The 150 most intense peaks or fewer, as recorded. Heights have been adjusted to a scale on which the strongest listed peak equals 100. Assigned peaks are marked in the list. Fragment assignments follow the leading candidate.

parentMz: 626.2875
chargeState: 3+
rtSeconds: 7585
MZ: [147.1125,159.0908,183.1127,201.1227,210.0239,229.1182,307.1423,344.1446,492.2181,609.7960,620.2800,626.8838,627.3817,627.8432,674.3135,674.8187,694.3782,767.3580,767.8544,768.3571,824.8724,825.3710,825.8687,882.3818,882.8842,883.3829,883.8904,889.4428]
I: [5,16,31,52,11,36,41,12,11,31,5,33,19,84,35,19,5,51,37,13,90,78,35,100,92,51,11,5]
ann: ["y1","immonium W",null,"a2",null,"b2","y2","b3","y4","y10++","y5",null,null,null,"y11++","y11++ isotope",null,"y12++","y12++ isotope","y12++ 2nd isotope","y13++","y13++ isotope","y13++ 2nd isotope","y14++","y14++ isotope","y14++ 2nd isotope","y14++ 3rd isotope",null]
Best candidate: LDDWELRDDVQNAC(+57.02)K (almost certain)
Modified residues: carbamidomethylation on C14
Molecular formula: C78H121N23O29S
Calculated monoisotopic mass: 1875.8421 Da
Mass error: -0.8 ppm
Intensity explained: 81%
Bond coverage: 9 of 14
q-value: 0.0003
Precursor neutral mass: 1875.841 Da
Order not shown by the fragments: L6-V10, N12-A13

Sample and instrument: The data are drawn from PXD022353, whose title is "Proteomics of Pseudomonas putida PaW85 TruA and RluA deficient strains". The sample was obtained from Pseudomonas putida KT2440. The sample: strain: PaW85 (KT2440 isogenic); material: whole cells; genotype: truA deletion; medium: M9 glucose + casamino acids; time: mid-log phase. The peptides result from digestion with trypsin. MS used: LTQ Orbitrap XL.